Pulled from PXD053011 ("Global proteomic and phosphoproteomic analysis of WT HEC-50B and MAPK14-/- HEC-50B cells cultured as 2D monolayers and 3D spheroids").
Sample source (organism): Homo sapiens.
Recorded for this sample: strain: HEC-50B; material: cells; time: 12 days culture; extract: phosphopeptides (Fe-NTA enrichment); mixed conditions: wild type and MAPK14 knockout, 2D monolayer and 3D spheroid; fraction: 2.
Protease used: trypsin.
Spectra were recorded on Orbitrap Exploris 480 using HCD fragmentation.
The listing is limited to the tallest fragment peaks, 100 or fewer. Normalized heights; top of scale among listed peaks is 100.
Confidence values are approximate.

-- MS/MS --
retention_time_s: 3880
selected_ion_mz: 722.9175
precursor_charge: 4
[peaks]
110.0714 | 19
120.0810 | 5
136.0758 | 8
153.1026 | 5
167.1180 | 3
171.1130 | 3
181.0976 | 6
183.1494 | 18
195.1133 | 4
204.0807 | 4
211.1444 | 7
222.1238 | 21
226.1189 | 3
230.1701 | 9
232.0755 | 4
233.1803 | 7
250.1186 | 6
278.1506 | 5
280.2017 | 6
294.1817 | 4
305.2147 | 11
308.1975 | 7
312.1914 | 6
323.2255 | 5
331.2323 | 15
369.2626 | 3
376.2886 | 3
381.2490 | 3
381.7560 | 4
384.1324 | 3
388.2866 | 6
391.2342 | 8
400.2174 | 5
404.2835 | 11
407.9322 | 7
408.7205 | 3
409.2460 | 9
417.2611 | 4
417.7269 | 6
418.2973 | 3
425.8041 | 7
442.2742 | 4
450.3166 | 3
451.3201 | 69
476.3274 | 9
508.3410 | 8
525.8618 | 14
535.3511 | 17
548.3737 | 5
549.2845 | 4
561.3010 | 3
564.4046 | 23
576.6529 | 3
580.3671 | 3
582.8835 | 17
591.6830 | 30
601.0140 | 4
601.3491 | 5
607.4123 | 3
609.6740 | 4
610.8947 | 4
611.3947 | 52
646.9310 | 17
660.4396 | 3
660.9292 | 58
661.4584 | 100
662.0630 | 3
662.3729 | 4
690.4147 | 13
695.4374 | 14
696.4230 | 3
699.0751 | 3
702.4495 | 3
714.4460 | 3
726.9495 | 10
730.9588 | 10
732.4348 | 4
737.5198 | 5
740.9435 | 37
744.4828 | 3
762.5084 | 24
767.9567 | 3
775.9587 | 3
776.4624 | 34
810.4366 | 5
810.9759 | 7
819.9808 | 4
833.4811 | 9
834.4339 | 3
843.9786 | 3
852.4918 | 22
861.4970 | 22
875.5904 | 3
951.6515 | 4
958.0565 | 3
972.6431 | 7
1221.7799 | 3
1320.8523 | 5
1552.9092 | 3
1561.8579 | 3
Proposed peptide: [+304.2071]-K[+304.2071]LTVNGVC[+57.0215]AST[+79.9663]PPLTPIK[+304.2071] 0.70 / [+304.2071]-K[+304.2071]LTVNGVC[+57.0215]AS[+79.9663]TPPLTPIK[+304.2071] 0.30
Source protein: ERBB receptor feedback inhibitor 1 (ERRFI1, Q9UJM3)
Residues: 117-134
Protein's organism: Homo sapiens
Observed mass: 2887.641 Da
Assignments, taking the likeliest candidate: 451.3201 -> y1+ | 564.4046 -> y2+ | 661.4584 -> y3+ | 331.2323 -> y3++ | 762.5084 -> y4+ | 381.7560 -> y4++ | 875.5904 -> y5+ | 972.6431 -> y6+ | 535.3511 -> y7++ | 737.5198 -> b1+ | 369.2626 -> b1++ | 425.8041 -> b2++ | 951.6515 -> b3+ | 476.3274 -> b3++ | 525.8618 -> b4++ | 582.8835 -> b5++ | 1221.7799 -> b6+ | 611.3947 -> b6++ | 1320.8523 -> b7+ | 660.9292 -> b7++ | 740.9435 -> b8++ | 776.4624 -> b9++ | 819.9808 -> b10++ | 732.4348 -> b8-NH3++ | 767.9567 -> b9-NH3++ | 810.9759 -> b10-H2O++ | 861.4970 -> b11-H3PO4++ | 167.1180 -> internal-PP-CO | 183.1494 -> internal-PL-CO | 195.1133 -> internal-PP | 204.0807 -> internal-C[+57.0215]A-CO | 211.1444 -> internal-PL | 232.0755 -> internal-C[+57.0215]A | 294.1817 -> internal-PLT-H2O | 308.1975 -> internal-PPL | 312.1914 -> internal-PLT | 409.2460 -> internal-PPLT | 305.2147 -> intact tag